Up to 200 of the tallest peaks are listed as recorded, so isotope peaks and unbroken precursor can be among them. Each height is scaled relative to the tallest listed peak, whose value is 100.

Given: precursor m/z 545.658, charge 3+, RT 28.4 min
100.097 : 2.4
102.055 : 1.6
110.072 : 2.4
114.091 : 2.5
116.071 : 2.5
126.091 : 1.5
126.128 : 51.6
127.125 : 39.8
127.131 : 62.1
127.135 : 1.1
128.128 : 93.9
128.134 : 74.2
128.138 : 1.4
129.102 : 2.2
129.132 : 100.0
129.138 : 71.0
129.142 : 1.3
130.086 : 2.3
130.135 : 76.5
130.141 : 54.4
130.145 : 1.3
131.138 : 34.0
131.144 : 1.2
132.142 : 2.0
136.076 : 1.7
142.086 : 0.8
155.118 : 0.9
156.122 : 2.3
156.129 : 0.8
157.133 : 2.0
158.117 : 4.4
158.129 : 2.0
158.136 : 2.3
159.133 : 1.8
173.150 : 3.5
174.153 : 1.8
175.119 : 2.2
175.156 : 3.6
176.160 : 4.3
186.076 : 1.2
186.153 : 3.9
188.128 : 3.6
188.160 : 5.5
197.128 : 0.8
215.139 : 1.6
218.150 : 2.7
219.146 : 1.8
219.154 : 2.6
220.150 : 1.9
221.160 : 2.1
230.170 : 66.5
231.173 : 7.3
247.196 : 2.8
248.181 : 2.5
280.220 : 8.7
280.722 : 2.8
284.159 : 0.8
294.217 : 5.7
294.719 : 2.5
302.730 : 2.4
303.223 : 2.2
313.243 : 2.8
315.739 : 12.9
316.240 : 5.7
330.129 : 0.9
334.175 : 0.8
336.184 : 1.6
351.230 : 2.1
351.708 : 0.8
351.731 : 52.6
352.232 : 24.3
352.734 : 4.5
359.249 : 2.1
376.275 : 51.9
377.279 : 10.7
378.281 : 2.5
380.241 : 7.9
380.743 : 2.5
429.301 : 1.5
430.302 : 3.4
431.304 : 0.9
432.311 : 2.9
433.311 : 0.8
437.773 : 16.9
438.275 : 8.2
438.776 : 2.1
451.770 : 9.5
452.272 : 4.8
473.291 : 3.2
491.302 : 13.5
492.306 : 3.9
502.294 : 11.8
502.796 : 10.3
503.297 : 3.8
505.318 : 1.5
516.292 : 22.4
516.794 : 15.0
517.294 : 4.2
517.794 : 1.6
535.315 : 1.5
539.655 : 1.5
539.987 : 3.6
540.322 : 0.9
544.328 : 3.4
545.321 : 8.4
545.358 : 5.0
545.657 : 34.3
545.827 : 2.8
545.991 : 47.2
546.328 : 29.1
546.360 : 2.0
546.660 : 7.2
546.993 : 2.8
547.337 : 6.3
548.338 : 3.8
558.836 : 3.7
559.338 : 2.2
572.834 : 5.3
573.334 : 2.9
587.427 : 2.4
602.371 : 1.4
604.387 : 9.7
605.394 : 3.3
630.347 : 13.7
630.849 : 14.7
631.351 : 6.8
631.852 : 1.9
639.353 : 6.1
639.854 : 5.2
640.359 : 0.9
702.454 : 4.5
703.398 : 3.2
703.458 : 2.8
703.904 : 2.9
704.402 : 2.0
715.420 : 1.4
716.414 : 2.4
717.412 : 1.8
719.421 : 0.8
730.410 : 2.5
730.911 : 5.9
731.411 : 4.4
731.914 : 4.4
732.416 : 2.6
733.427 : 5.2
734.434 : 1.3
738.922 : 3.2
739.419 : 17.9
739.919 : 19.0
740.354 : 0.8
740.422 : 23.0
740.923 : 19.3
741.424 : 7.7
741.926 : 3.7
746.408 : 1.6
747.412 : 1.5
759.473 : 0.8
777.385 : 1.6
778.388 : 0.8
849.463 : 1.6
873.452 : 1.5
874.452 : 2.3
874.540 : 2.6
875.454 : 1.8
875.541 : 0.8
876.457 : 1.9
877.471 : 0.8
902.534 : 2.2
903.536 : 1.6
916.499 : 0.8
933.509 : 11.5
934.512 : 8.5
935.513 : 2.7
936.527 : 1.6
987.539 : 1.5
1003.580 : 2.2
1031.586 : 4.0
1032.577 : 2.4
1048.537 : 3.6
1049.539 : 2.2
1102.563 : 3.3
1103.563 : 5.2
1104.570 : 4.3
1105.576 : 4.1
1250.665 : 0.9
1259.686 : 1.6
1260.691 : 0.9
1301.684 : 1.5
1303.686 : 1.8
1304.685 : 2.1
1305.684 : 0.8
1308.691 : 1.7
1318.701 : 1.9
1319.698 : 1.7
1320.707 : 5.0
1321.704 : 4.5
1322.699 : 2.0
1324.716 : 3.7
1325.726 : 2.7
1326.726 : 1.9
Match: [TMT6plex]-K[TMT6plex]DGE[Methyl]EIDK[TMT6plex]
Confidence: fairly high
Modifications: a TMT 6/10/11-plex tag on the N-terminus, a TMT 6/10/11-plex tag on K1, methylation on E4 and a TMT 6/10/11-plex tag on K8
Formula: C63[13C]12H126N13[15N]3O23
Intensity explained: 73%
Protein match: Myosin-binding protein C, slow-type (Mybpc1, A0A571BEN1)
Position in protein: 844-851
Species: Mus musculus
Identified fragments:
102.055  immonium E
126.128  reporter ion
127.125  reporter ion
127.131  reporter ion
127.135  reporter ion
128.128  reporter ion
128.134  reporter ion
128.138  reporter ion
129.132  reporter ion
129.138  reporter ion
129.142  reporter ion
130.135  reporter ion
130.141  reporter ion
130.145  reporter ion
131.138  reporter ion
131.144  reporter ion
132.142  reporter ion 13C
230.170  whole tag
231.173  whole tag 13C
294.217  b1++
294.719  b1++ 13C
330.129  int GE[Methyl]E
351.731  b2++
352.232  b2++ 13C
352.734  b2++ 13C2
359.249  y1-NH3
376.275  y1
377.279  y1 13C
378.281  y1 13C2
380.241  b3++
380.743  b3++ 13C
451.770  b4++
452.272  b4++ 13C
473.291  y2-H2O
491.302  y2
492.306  y2 13C
516.292  b5++
516.794  b5++ 13C
517.294  b5++ 13C2
517.794  b5++ 13C3
539.655  precursor-H2O+++
545.657  precursor+++
545.991  precursor+++ 13C
546.328  precursor+++ 13C2
546.660  precursor+++ 13C3
572.834  b6++
573.334  b6++ 13C
587.427  b1
604.387  y3
605.394  y3 13C
630.347  b7++
630.849  b7++ 13C
631.351  b7++ 13C2
631.852  b7++ 13C3
702.454  b2
703.458  b2 13C
715.420  y4-H2O
733.427  y4
734.434  y4 13C
759.473  b3
874.540  a4
875.541  a4 13C
902.534  b4
903.536  b4 13C
933.509  y6
934.512  y6 13C
935.513  y6 13C2
1048.537  y7
1049.539  y7 13C
1259.686  b7
1260.691  b7 13C

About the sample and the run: The analysed material came from Mus musculus. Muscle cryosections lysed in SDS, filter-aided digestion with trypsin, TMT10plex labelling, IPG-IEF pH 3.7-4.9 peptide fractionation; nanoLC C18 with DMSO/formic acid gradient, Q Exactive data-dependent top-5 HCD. Conditions of this sample: strain: C57BL/6 background; material: tibialis anterior muscle; health: mixed: healthy and Duchenne muscular dystrophy models; multiplexed genotypes: wild type, mdx, mdx52 (3 mice each); fraction: IEF fraction 58. enzyme=trypsin. The peptide ions were fragmented by HCD; the mass spectrometer was Q Exactive.